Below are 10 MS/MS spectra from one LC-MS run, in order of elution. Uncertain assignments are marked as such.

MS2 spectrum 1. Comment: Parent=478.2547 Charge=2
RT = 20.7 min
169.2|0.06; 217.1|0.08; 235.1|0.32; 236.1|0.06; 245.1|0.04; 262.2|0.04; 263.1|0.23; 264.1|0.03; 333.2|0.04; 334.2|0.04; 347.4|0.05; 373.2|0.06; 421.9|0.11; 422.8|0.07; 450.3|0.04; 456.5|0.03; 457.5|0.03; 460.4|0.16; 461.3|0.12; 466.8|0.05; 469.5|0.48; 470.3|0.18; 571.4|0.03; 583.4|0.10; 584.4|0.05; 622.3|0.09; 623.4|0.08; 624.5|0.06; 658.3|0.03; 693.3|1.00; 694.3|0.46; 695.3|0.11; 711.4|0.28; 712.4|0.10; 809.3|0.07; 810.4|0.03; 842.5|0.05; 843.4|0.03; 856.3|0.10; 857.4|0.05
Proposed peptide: IMQIHADK
Confidence: near certain
Modified residues: none
Formula: C41H70N12O12S
Bond coverage: 7 of 7
Explained peaks:
  262.2 y2
  333.2 y3
  470.3 y4
  583.4 y5
  711.4 y6
  842.5 y7
  421.9 y7^2+
  373.2 b3
  809.3 b7
  217.1 a2
  469.5 prec-18^2+
  712.4 y6 M+1
  810.4 b7 M+1
  843.4 y7 M+1

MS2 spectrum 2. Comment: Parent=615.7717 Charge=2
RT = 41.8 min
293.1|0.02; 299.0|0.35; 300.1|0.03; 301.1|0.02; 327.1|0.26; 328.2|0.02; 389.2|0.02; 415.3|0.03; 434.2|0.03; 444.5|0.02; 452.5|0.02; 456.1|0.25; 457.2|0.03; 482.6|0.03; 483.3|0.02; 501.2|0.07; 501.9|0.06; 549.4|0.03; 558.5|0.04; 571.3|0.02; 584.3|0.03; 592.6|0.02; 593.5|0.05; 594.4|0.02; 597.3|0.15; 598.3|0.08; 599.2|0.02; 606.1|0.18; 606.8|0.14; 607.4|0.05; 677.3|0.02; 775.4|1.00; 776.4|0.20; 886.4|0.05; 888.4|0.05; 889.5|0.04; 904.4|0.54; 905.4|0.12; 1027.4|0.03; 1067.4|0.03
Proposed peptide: YYEPEDMVGK
Confidence: near certain
Modified residues: none
Formula: C55H79N11O19S
Bond coverage: 5 of 9
Explained peaks:
  434.2 y4
  775.4 y7
  904.4 y8
  1067.4 y9
  327.1 b2
  456.1 b3
  1027.4 b8
  886.4 y8-18
  299.0 a2
  606.8 prec-18^2+
  457.2 b3 M+1
  776.4 y7 M+1
  905.4 y8 M+1

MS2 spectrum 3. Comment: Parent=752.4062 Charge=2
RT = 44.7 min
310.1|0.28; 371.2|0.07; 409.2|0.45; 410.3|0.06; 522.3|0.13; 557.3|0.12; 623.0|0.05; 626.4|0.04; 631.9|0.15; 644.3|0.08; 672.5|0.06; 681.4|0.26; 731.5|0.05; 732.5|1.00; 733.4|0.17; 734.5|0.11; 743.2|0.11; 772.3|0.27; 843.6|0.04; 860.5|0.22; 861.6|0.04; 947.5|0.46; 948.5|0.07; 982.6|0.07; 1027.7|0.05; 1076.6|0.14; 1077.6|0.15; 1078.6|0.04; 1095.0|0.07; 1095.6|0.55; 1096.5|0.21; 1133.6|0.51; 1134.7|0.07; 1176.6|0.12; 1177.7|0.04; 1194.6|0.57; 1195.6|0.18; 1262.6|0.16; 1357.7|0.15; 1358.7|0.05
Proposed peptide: AAVEGESQPLLVYK
Confidence: near certain
Modified residues: none
Formula: C68H110N16O22
Bond coverage: 11 of 13
Explained peaks:
  310.1 y2
  409.2 y3
  522.3 y4
  732.5 y6
  860.5 y7
  947.5 y8
  1076.6 y9
  1133.6 y10
  1262.6 y11
  631.9 y11^2+
  681.4 y12^2+
  371.2 b4
  557.3 b6
  644.3 b7
  772.3 b8
  982.6 b10
  1095.6 b11
  1194.6 b12
  1357.7 b13
  843.6 y7-17
  623.0 y11-18^2+
  672.5 y12-18^2+
  626.4 b7-18
  1077.6 b11-18
  1176.6 b12-18
  743.2 prec-18^2+
  733.4 y6 M+1
  861.6 y7 M+1
  948.5 y8 M+1
  1096.5 b11 M+1
  1134.7 y10 M+1
  1195.6 b12 M+1
  1358.7 b13 M+1

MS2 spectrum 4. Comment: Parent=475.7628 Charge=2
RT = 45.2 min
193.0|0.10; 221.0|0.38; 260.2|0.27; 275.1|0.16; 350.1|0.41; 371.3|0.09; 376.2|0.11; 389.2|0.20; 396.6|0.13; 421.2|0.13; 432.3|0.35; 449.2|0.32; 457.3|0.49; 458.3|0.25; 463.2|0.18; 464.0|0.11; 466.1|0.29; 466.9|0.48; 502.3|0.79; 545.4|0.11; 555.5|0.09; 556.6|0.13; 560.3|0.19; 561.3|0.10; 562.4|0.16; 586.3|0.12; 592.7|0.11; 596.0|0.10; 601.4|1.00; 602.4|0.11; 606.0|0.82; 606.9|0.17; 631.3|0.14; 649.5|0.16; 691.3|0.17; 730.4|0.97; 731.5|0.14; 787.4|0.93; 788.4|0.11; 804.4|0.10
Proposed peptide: YGEVLELK
Confidence: near certain
Modified residues: none
Formula: C44H71N9O14
Bond coverage: 7 of 7
Explained peaks:
  260.2 y2
  389.2 y3
  502.3 y4
  601.4 y5
  730.4 y6
  787.4 y7
  221.0 b2
  350.1 b3
  449.2 b4
  562.4 b5
  691.3 b6
  804.4 b7
  193.0 a2
  421.2 a4
  466.9 prec-18^2+
  602.4 y5 M+1
  731.5 y6 M+1
  788.4 y7 M+1

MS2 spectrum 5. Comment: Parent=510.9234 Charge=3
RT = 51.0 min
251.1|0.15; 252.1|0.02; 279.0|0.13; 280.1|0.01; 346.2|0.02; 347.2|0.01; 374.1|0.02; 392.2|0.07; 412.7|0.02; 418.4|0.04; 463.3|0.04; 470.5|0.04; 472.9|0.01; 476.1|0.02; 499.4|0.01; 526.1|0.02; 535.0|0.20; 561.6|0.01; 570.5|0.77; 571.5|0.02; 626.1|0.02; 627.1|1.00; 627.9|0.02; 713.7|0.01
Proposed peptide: DYLAEDGIHLTQR
Confidence: very likely
Modified residues: none
Formula: C66H103N19O23
Bond coverage: 4 of 12
Explained peaks:
  470.5 y8^2+
  535.0 y9^2+
  570.5 y10^2+
  627.1 y11^2+
  418.4 y11^3+
  279.0 b2
  392.2 b3
  463.3 b4
  251.1 a2

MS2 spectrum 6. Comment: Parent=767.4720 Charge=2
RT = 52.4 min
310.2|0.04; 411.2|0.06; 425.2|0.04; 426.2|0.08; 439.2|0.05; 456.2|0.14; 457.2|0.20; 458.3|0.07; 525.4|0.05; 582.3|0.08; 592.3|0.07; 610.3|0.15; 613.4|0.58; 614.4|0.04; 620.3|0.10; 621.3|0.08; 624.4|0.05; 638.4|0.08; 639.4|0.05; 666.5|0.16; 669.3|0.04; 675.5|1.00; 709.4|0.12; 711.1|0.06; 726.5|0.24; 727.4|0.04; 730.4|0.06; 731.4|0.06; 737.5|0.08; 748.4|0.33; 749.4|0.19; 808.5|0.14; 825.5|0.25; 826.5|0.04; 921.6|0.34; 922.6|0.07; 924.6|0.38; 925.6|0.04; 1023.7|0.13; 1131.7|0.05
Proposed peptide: IAPTQVVVIPIQQK
Confidence: near certain
Modified residues: none
Formula: C71H124N18O19
Bond coverage: 8 of 13
Explained peaks:
  613.4 y5
  726.5 y6
  825.5 y7
  924.6 y8
  1023.7 y9
  675.5 y12^2+
  711.1 y13^2+
  610.3 b6
  709.4 b7
  808.5 b8
  921.6 b9
  1131.7 b11
  666.5 y12-18^2+
  592.3 b6-18
  582.3 a6
  614.4 y5 M+1
  727.4 y6 M+1
  826.5 y7 M+1
  922.6 b9 M+1
  925.6 y8 M+1

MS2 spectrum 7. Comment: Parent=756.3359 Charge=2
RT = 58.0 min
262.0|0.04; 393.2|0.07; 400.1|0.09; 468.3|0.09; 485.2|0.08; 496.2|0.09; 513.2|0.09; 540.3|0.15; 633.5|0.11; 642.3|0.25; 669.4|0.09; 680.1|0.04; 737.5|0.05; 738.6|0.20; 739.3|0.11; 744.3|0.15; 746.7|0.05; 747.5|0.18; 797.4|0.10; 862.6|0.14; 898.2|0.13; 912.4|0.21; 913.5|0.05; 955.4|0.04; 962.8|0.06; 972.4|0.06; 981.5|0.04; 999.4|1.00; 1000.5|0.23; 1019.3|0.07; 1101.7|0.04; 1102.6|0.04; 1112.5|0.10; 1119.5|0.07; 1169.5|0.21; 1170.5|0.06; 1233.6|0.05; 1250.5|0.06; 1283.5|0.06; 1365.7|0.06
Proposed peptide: DLNGLSDQEFMDK
Confidence: near certain
Modified residues: none
Formula: C63H98N16O25S
Bond coverage: 11 of 12
Explained peaks:
  262.0 y2
  393.2 y3
  540.3 y4
  669.4 y5
  797.4 y6
  912.4 y7
  999.4 y8
  1112.5 y9
  1169.5 y10
  1283.5 y11
  642.3 y11^2+
  400.1 b4
  513.2 b5
  972.4 b9
  1119.5 b10
  1250.5 b11
  1365.7 b12
  981.5 y8-18
  633.5 y11-18^2+
  496.2 b5-17
  955.4 b9-17
  1102.6 b10-17
  1233.6 b11-17
  485.2 a5
  747.5 prec-18^2+
  913.5 y7 M+1
  1000.5 y8 M+1
  1170.5 y10 M+1

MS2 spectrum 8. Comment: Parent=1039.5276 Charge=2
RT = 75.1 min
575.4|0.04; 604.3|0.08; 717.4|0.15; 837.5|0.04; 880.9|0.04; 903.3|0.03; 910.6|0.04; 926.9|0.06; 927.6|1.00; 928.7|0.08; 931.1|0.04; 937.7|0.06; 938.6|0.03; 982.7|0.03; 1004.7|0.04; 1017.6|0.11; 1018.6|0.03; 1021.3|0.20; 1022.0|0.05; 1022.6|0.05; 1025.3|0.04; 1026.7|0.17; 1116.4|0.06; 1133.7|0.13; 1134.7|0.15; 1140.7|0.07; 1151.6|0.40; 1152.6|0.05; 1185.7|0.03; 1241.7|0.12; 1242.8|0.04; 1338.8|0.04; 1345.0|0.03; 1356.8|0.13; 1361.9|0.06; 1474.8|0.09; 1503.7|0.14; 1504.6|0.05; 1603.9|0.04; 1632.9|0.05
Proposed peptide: GFIGAEFDTNVPIIENDVK
Confidence: near certain
Modified residues: none
Formula: C94H144N22O31
Bond coverage: 12 of 18
Explained peaks:
  604.3 y5
  717.4 y6
  927.6 y8
  1026.7 y9
  1140.7 y10
  1241.7 y11
  1356.8 y12
  1503.7 y13
  1632.9 y14
  880.9 y16^2+
  937.7 y17^2+
  575.4 b6
  837.5 b8
  1151.6 b11
  1361.9 b13
  1474.8 b14
  1603.9 b15
  1338.8 y12-18
  1133.7 b11-18
  1134.7 b11-17
  928.7 y8 M+1
  1152.6 b11 M+1
  1242.8 y11 M+1
  1504.6 y13 M+1

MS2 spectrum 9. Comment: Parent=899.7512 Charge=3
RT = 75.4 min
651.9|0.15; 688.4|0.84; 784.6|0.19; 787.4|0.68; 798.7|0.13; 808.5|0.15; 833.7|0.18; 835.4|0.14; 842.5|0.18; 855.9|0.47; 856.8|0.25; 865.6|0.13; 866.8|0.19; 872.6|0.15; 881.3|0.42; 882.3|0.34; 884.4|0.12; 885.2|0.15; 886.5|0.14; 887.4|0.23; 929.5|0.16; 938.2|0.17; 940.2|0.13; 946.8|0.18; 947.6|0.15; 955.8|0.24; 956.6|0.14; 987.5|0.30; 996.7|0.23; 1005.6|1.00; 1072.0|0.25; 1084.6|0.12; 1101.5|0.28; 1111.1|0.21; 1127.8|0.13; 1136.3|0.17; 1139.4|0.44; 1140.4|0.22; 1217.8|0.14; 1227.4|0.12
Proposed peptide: LMGVDELHM(+15.99)YDLYNSIVPDAEEK
Confidence: likely
Also possible: LM(+15.99)GVDELHMYDLYNSIVPDAEEK (long shot)
The doubt is over which residue is modified.
Explained peaks for the first candidate:
  688.4 y6
  787.4 y7
  987.5 y9
  1101.5 y10
  1227.4 y21^2+
  798.7 b13^2+
  855.9 b14^2+
  955.8 b16^2+
  1005.6 b17^2+
  1084.6 y10-17
  651.9 b11-18^2+

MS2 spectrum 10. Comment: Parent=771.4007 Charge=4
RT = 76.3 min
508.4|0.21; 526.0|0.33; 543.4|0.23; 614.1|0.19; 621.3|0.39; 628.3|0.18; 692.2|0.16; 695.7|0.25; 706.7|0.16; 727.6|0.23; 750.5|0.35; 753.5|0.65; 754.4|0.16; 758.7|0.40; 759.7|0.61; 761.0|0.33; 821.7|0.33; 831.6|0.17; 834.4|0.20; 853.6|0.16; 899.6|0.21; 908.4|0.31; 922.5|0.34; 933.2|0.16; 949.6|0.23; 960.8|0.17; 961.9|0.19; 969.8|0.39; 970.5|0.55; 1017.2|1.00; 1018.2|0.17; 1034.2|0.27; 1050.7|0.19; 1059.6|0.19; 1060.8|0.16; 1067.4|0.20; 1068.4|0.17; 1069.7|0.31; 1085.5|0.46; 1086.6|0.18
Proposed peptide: KDLGEPPLVTPSSQIVGTQAVMNVLM(+15.99)GER
Confidence: very likely
Modified residues: oxidation on M26
Formula: C132H224N36O44S2
Bond coverage: 9 of 28
Explained peaks:
  508.4 y4
  621.3 y5
  834.4 y7
  761.0 y14^2+
  1017.2 y19^2+
  543.4 b5
  949.6 b9
  1050.7 b10
  526.0 b10^2+
  831.6 b16^2+
  1059.6 b21^2+

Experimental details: Synthetic consortia of gut-derived bacteria were grown as single cultures, pairwise cultures and four-member communities in YCFA medium with wheat straw fiber or fructose as the carbon source. Proteomes of cell pellets and supernatants were profiled to test how community partners, versus carbon source, shape each species' protein abundance and functional overlap. Experimental condition: medium: YCFA medium. Proteins were proteolysed with trypsin. Fragmented by CID. Expect fragment mass errors of up to 0.5 m/z.